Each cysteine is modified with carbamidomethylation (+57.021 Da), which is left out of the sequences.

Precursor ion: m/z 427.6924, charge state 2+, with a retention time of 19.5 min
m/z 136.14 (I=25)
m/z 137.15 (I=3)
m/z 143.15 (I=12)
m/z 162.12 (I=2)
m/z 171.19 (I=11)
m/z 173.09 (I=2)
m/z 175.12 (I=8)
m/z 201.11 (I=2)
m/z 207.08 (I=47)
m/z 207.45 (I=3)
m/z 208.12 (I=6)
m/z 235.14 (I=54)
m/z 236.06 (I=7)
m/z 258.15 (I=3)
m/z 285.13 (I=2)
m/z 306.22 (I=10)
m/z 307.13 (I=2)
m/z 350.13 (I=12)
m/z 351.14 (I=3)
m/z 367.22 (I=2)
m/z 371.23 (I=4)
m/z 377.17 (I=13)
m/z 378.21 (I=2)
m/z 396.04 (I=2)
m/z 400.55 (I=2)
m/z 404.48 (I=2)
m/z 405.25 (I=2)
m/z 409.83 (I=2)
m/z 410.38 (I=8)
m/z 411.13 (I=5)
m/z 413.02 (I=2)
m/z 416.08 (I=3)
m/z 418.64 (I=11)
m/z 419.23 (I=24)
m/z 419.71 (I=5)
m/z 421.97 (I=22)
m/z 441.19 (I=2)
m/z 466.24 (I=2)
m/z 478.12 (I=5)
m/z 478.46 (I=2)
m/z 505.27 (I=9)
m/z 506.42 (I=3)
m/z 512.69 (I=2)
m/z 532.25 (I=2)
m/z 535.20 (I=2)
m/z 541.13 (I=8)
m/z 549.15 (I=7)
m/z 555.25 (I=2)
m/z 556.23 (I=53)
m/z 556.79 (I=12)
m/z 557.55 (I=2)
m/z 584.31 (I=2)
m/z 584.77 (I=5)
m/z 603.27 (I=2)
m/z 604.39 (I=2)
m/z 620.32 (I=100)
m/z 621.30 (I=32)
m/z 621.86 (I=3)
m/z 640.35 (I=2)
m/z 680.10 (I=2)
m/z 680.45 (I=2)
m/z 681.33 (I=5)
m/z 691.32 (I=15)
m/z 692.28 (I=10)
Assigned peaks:
175.12	y1
207.08	a2
235.14	b2
306.22	y2
350.13	b3
351.14	b3 isotope
377.17	y3
378.21	y3 isotope
418.64	parent-H2O++
478.12	b4
505.27	y4
506.42	y4 isotope
532.25	b5-NH3
549.15	b5
620.32	y5
621.30	y5 isotope
691.32	y6
Candidates, best first:
* YADQAMR, secure, 99%
Monoisotopic mass: 853.3752 Da | Mass error: -5.8 ppm | Backbone bonds with an ion: 6 of 6 | Taxon: Prymnesium parvum | Order not shown by the fragments: none

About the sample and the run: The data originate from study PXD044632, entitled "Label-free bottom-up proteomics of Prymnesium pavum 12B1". This one is from Prymnesium parvum. The sample: strain: 12B1; material: lyophilized cell pellet; extract: tryptic peptides (urea/SDS lysate). Digestion: trypsin. Tandem mass spectra were obtained on Orbitrap Fusion by means of CID fragmentation. Low-resolution MS/MS; allow 0.5 m/z on fragment masses.